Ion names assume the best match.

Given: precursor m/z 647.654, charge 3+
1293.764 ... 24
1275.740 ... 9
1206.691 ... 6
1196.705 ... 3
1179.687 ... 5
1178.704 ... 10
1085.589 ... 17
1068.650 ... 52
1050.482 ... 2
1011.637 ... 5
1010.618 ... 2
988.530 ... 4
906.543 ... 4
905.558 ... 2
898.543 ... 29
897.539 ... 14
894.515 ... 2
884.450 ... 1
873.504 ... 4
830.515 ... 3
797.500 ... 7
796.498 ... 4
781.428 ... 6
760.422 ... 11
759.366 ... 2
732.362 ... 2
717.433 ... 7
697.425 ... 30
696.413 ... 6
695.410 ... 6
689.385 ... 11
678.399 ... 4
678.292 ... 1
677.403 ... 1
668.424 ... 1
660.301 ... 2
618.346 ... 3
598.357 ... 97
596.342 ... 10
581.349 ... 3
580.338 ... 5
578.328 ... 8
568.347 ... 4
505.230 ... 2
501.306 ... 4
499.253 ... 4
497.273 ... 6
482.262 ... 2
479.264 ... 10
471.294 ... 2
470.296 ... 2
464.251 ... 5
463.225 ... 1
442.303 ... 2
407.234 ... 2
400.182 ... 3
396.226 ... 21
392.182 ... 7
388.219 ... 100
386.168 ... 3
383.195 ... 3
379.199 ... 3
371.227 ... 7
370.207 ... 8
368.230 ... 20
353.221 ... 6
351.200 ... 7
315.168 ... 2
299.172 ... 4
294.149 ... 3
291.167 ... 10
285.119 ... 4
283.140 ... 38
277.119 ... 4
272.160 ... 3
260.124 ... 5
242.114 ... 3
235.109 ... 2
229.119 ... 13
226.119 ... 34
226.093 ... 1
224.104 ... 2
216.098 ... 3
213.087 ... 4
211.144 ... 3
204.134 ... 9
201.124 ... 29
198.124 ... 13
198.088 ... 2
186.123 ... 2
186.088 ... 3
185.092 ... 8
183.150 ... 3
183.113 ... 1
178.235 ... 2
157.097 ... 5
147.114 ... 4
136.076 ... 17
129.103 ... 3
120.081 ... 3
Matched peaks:
* 147.114 = y1 +K
* 618.346 = y5
* 689.385 = y6 +A
* 760.422 = y7 +A
* 873.504 = y8 +L
* 988.530 = y9 +D
* 1085.589 = y10 +P
* 229.119 = b2 +DI
* 505.230 = b4 +FE
* 129.103 = y1-H2O
* 471.294 = y4-H2O
* 201.124 = a2
* 120.081 = F immonium
* 136.076 = Y immonium
Interpretation: DIFESTYPDLAAEQTLK
Certainty: probable, 90%
Calculated monoisotopic mass: 1939.9415 Da; Intensity explained: 14%; Cleavages seen: 9 of 16; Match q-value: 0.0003; Protein match: rRNA biogenesis protein RRP5 (LOC113504910, A0A7E5WR43); Residues: 325-341; Precursor neutral mass: 1939.940 Da; Order not fixed by the main ion series: D1-I2, F3-E4, S5-Y7, E13-L16

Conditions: Species listed for the study: Spodoptera frugiperda and Trichoplusia ni. Sample details: strain: High Five; material: cells; extract: tryptic peptides, high pH reversed-phase prefractionated; method: MaxQuant Andromeda peak list, HCD FTMS. The proteins had been digested by trypsin. Peaks come from MaxQuant's processed lists, in which most multiply charged fragments are given as 1+.